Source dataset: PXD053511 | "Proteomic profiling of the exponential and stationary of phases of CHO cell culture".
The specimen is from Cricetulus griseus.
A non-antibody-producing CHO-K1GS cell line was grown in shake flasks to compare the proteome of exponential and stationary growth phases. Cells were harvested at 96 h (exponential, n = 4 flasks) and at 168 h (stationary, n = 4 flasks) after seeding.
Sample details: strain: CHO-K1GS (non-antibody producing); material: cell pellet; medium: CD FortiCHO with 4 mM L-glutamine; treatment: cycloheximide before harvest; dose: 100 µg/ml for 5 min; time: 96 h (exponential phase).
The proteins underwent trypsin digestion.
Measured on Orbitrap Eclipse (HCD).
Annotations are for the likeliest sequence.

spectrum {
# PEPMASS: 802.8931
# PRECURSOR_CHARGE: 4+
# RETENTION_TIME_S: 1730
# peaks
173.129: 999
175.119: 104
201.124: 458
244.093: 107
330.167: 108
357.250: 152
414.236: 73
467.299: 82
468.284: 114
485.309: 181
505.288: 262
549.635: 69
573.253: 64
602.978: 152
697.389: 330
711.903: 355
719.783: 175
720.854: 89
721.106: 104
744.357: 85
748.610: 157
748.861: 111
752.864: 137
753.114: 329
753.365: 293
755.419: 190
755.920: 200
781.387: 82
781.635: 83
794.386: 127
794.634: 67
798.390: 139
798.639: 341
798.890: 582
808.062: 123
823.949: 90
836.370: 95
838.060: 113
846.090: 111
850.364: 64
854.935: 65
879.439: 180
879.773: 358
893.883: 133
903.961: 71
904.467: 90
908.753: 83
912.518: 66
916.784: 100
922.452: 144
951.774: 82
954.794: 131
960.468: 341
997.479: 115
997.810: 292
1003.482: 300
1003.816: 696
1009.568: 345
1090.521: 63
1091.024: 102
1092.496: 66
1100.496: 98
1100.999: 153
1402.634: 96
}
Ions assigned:
- y3 +PLK, 357.250
- y4 +Q, 485.309
- y6 +PD, 697.389
- y8 +SK, 912.518
- y9 +P, 1009.568
- y9^2, 505.288
- y13^2, 711.903
- y14^2 +S, 755.419
- y15^2 +H, 823.949
- y15^3, 549.635
- y16^2 +C(+57.02), 903.961
- y16^3, 602.978
- y19^2 +EED, 1090.521
- y21^3 +NK, 808.062
- y23^3 +TL, 879.439
- y24^3 +E, 922.452
- y25^3 +N, 960.468
- y26^3 +E, 1003.482
- y26^4, 752.864
- b2 +SL, 201.124
- b3 +E, 330.167
- b5 +NE, 573.253
- b12, 1402.634
- b14^2 +C(+57.02)H, 850.364
- b15^2 +S, 893.883
- b19^2, 1100.496
- b22^3 +PSK, 838.060
- b24^3 +PD, 908.753
- y4-H2O, 467.299
- y4-NH3, 468.284
- a2, 173.129
- prec-H2O^4, 798.390
- prec-NH3^4, 798.639
- internal EN, 244.093
- internal PTSK, 414.236
- y26^4 13C, 753.114
- y26^4 13C2, 753.365
- y14^2 13C, 755.920
- prec-NH3^4 13C, 798.890
- y23^3 13C, 879.773
- y16^2 13C, 904.467
- y26^3 13C, 1003.816
- y19^2 13C, 1091.024
- b19^2 13C, 1100.999
Interpretation: SLENETLNKEEDC(+57.02)HSPTSKPSKPDQPLK (high, 99%)
PTMs: carbamidomethylation on C13
Molecular formula: C134H218N38O51S
Error: +2.5 ppm
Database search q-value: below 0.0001
From protein: Eukaryotic translation initiation factor 4B (Eif4b, G3IH96)
Organism: Cricetulus griseus